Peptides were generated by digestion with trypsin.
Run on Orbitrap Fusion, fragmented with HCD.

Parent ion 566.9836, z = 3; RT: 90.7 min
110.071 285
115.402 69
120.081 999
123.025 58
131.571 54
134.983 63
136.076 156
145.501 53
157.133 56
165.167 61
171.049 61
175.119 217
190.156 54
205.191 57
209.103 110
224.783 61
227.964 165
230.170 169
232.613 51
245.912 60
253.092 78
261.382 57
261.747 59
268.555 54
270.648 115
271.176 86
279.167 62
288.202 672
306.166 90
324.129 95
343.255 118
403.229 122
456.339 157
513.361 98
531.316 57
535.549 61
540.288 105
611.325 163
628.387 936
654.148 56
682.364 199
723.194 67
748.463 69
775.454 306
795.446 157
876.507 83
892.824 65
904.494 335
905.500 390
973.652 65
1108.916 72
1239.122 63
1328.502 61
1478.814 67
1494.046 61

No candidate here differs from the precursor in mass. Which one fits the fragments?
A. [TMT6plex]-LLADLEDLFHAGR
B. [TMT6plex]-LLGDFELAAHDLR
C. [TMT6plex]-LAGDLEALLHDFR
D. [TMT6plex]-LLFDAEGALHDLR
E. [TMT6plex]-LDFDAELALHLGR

Option B: [TMT6plex]-LLGDFELAAHDLR. b and y ions that find a matching peak: 3 for A, 15 for B, 2 for C, 7 for D and 2 for E.

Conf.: secure
Peak labels:
175.119	y1
288.202	y2
403.229	y3
540.288	y4
270.648	y4++
611.325	y5
306.166	y5++
682.364	y6
795.446	y7
343.255	b1
456.339	b2
513.361	b3
628.387	b4
775.454	b5
904.494	b6
271.176	y2-NH3
876.507	a6
209.103	int AH
253.092	int HD
324.129	int AHD
110.071	immonium H
120.081	immonium F
230.170	whole tag